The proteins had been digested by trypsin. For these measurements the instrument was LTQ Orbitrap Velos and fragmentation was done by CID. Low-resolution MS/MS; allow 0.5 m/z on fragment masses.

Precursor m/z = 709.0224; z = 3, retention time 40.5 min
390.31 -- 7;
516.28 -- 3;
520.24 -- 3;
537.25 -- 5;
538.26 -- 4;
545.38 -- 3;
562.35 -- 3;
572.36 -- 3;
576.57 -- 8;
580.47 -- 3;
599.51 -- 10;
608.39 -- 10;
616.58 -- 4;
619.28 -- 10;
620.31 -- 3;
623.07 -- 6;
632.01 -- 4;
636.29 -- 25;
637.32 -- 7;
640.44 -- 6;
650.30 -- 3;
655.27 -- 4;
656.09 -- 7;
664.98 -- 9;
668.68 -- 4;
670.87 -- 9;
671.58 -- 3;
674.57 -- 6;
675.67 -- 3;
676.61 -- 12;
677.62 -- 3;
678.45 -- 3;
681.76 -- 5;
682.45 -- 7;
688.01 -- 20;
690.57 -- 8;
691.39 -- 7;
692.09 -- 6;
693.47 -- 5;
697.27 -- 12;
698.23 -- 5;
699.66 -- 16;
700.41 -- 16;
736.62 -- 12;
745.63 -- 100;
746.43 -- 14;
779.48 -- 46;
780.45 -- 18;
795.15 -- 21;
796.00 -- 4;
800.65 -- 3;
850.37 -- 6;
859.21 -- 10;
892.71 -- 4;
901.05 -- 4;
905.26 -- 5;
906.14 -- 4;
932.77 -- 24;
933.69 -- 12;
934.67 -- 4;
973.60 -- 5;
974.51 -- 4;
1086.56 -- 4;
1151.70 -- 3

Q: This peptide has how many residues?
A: The peptide is 19 residues long.

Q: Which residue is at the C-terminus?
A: The residue is arginine (R).

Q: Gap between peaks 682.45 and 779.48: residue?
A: Peak-to-peak difference 97.03; matches proline (P), residue mass 97.05.

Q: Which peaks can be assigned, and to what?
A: 545.38: y5; 682.45: y6 +H; 779.48: y7 +P; 1151.70: y11; 576.57: y11++; 640.44: y12++ +Q; 697.27: y13++ +L; 745.63: y14++ +P; 795.15: y15++ +V; 859.21: y16++ +Q; 932.77: y17++ +M(+15.99); 537.25: b4; 636.29: b5 +V; 688.01: y13-H2O++; 736.62: y14-H2O++; 520.24: b4-NH3; 619.28: b5-NH3; 664.98: b12-H2O++; 608.39: b11-H2O++ or a5; 620.31: b5-NH3 isotope; 637.32: b5 isotope; 780.45: y7 isotope

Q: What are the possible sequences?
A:
1) NM(+15.99)M(+15.99)QVPLQGTTIPHDVVGR	very strong, 99%

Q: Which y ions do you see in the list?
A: y5, y6, y7, y11, y12, y13, y14, y15, y16 and y17.

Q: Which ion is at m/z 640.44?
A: m/z 640.44 is identified as y12++, representing the last 12 residues (QGTTIPHDVVGR), charge 2+.